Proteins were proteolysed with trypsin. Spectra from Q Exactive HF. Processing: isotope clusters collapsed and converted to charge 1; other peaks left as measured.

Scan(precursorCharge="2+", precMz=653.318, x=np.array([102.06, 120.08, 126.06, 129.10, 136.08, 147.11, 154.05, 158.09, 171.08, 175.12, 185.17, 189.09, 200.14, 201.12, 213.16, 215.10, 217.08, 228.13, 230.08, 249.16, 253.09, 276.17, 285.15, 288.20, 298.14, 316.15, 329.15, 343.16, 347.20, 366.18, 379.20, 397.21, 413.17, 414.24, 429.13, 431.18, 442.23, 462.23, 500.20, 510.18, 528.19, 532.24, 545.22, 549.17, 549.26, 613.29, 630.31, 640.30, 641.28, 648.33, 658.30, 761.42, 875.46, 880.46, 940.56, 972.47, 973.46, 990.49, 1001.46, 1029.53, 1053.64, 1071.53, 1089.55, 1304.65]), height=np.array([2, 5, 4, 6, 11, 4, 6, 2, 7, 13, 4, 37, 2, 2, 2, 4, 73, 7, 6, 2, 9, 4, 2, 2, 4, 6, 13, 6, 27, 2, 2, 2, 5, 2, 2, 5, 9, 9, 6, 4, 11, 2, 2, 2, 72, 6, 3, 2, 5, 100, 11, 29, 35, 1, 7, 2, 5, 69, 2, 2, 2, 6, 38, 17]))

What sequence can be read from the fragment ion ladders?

The precursor's neutral mass is 1304.621 Da, given m/z 653.318 and charge 2+.

Start at 19.018 (water plus a proton) and follow the y series from the C-terminus:
y1 175.12: +156.10 = R
y2 276.17: +101.05 = T
y3 347.20: +71.03 = A
y4 462.23: +115.03 = D
y5 549.26: +87.03 = S
y6 648.33: +99.07 = V
y7 761.42: +113.09 = L/I
y8 875.46: +114.04 = N
y9 990.49: +115.03 = D
y10 1089.55: +99.06 = V
From the end of the y ladder to the whole peptide (MH+): 216.08 = possibly D + T, or E + S

The b series goes from the N-terminus, and its starting value is a proton (1.007):
b2 217.08: +216.07 = possibly D + T, or E + S
b3 316.15: +99.07 = V
b4 431.18: +115.03 = D
b5 545.22: +114.04 = N
b6 658.30: +113.08 = L/I

Partial sequence: (216.07 Da)VDNLVSDATR. Mass does not tell L from I, so L stands for either.

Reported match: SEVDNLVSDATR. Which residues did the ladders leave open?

216.07: SE, 216.075 by calculation
Peptide mass: 1304.621 Da (calculated).

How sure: 0.99
Ion assignments: [(175.12, "y1"), (276.17, "y2"), (347.20, "y3"), (462.23, "y4"), (549.26, "y5"), (648.33, "y6"), (761.42, "y7"), (875.46, "y8"), (990.49, "y9"), (1089.55, "y10"), (217.08, "b2"), (316.15, "b3"), (431.18, "b4"), (545.22, "b5"), (658.30, "b6"), (158.09, "y1-NH3"), (532.24, "y5-NH3"), (972.47, "y9-H2O"), (973.46, "y9-NH3"), (1071.53, "y10-H2O"), (298.14, "b3-H2O"), (413.17, "b4-H2O"), (528.19, "b5-NH3"), (640.30, "b6-H2O"), (641.28, "b6-NH3"), (189.09, "a2"), (630.31, "a6"), (185.17, "internal-LV-CO"), (200.14, "internal-NL-CO"), (213.16, "internal-LV"), (215.10, "internal-VD"), (228.13, "internal-NL"), (230.08, "internal-DN"), (329.15, "internal-VDN"), (343.16, "internal-DNL"), (414.24, "internal-NLVS"), (442.23, "internal-VDNL"), (102.06, "imm. E")]